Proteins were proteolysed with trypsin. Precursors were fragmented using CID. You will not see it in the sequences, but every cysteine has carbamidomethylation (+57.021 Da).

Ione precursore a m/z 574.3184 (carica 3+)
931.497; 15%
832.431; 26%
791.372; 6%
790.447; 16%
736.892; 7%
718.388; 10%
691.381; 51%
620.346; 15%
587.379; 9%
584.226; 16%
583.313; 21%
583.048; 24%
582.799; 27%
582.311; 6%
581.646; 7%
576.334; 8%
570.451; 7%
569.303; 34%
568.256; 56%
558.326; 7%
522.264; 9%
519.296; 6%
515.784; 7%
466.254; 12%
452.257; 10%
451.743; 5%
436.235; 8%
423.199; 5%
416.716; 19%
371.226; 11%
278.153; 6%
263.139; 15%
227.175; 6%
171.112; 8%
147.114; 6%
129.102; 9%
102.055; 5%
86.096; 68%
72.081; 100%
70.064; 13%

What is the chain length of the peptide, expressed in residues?
Length: 16 residues.

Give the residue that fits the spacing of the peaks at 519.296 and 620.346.
The gap equals 101.050 and corresponds to threonine (T), which has a residue mass of 101.048.

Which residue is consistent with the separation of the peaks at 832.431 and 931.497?
The gap comes to 99.066. The residue that fits is valine (V), residue mass 99.068.

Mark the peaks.
| m/z | ion |
|---|---|
| 147.114 | y1 |
| 278.153 | y2 |
| 519.296 | y4 |
| 620.346 | y5 |
| 691.381 | y6 |
| 790.447 | y7 |
| 423.199 | b4 |
| 522.264 | b5 |
| 718.388 | b7 |
| 832.431 | b8 |
| 416.716 | b8++ |
| 931.497 | b9 |
| 466.254 | b9++ |
| 515.784 | b10++ |
| 129.102 | y1-H2O |
| 171.112 | int. VA |
| 371.226 | int. VVAT |
| 70.064 | immonium P |
| 72.081 | immonium V |
| 86.096 | immonium L/I |

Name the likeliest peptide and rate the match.
VN[+0.9840]AHVPVNVVATIQMK (fairly high)

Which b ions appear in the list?
b4, b5, b7, b8, b9 and b10.

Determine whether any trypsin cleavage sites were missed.
None.